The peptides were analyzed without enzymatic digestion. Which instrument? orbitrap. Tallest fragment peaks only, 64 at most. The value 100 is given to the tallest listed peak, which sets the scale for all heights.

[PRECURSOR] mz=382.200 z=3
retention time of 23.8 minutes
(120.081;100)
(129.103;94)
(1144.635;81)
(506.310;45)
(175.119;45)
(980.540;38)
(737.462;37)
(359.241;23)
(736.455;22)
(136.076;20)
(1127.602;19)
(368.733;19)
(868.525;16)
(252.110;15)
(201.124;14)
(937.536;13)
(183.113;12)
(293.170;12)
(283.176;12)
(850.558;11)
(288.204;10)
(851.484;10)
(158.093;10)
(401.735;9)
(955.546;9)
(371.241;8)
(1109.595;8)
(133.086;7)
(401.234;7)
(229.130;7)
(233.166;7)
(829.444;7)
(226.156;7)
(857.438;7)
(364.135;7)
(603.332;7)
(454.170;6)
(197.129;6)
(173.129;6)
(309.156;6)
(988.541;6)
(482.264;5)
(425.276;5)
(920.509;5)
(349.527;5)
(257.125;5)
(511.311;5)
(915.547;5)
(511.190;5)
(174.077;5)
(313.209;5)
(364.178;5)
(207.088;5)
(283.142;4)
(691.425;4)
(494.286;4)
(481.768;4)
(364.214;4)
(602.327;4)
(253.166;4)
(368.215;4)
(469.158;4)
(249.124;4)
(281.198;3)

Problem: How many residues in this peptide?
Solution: Residues: 10.

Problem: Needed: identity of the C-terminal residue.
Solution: Arginine, i.e. R.

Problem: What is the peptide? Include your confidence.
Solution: HNSDGKFIAR
Assignment confidence: almost certain

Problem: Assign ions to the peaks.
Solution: 175.119 (y_1) | 359.241 (y_3) | 506.310 (y_4) | 691.425 (y_6) | 252.110 (b_2) | 454.170 (b_4) | 511.190 (b_5) | 158.093 (y_1-NH3) | 229.130 (y_2-NH3) | 120.081 (imm. F)